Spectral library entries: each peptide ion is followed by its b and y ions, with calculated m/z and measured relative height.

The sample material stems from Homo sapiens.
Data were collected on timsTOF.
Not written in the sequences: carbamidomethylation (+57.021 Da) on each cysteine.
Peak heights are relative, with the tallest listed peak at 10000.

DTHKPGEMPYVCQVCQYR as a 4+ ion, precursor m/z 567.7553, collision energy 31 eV
* 354.141: 5654 "b3"
* 466.241: 4346 "y3"
* 482.236: 2856 "b4"
* 497.227: 5713 "b9^2+"
* 578.758: 4404 "b10^2+"
* 626.271: 10000 "y4"
* 628.292: 3572 "b11^2+"
* 725.340: 2024 "y5"
* 853.398: 1666 "y6"
* 1112.498: 2917 "y8"

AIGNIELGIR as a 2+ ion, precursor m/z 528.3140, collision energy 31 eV
* 345.224: 2209 "y3"
* 356.193: 3850 "b4"
* 458.309: 5044 "y4"
* 469.277: 1761 "b5"
* 587.351: 6538 "y5"
* 598.320: 2448 "b6"
* 700.435: 2776 "y6"
* 814.478: 1702 "y7"
* 871.500: 10000 "y8"

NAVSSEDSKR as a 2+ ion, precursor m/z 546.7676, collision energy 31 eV
* 390.246: 6890 "y3"
* 505.273: 8999 "y4"
* 588.262: 7891 "b6"
* 634.315: 7778 "y5"
* 721.348: 6001 "y6"
* 808.380: 10000 "y7"
* 907.448: 3223 "y8"
* 918.416: 2666 "b9"
* 978.485: 3445 "y9"

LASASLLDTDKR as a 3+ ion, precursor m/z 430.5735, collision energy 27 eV
* 303.214: 10000 "y2"
* 430.230: 4587 "b5"
* 474.261: 3303 "y8^2+"
* 519.289: 4587 "y4"
* 588.815: 7246 "y11^2+"
* 634.315: 5415 "y5"
* 747.400: 6055 "y6"
* 947.516: 5322 "y8"
* 1018.553: 5781 "y9"

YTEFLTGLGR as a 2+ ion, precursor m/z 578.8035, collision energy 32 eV
* 265.118: 3777 "b2"
* 345.224: 6646 "y3"
* 394.161: 4614 "b3"
* 402.246: 3987 "y4"
* 503.294: 5806 "y5"
* 541.229: 10000 "b4"
* 616.378: 8320 "y6"
* 654.313: 3076 "b5"
* 763.446: 7554 "y7"
* 892.489: 6504 "y8"
* 993.536: 7832 "y9"

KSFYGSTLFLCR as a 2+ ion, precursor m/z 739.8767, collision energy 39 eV
* 216.134: 3081 "b2"
* 363.203: 2405 "b3"
* 448.234: 1561 "y3"
* 526.266: 4727 "b4"
* 595.302: 3586 "y4"
* 708.386: 1984 "y5"
* 809.434: 2786 "y6"
* 884.451: 928 "b8"
* 896.466: 2363 "y7"
* 953.487: 4473 "y8"
* 1116.551: 10000 "y9"
* 1263.619: 1814 "y10"
* 1350.651: 1857 "y11"